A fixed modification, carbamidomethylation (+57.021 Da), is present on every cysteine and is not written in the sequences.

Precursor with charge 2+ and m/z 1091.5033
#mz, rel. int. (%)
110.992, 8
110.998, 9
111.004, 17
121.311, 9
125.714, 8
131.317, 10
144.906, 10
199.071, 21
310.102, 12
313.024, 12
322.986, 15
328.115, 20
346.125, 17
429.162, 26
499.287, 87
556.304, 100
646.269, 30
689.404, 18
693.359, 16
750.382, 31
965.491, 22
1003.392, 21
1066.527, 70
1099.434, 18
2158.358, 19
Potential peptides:
1) [Acetyl]-SSETQANNELTTNGHGPPASK | 0.90
Modifications: acetylation on the N-terminus | Intensity explained: 76% | Cleavages seen: 9 of 20 | Organism: Homo sapiens | Observed mass: 2180.992 Da | Stretches of unproven order: S1-E3, T4-A6, N7-E9, T12-N13, P17-K21
Peaks accounted for: 199.071 -> b2-H2O | 328.115 -> b3-H2O | 346.125 -> b3 | 429.162 -> b4-H2O | 499.287 -> y5 | 556.304 -> y6 | 646.269 -> b6 | 693.359 -> y7 | 750.382 -> y8 | 965.491 -> y10 | 1003.392 -> b9 | 1066.527 -> y11 | 1099.434 -> b10-NH3

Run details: Species sampled: Homo sapiens. Frag. method: HCD.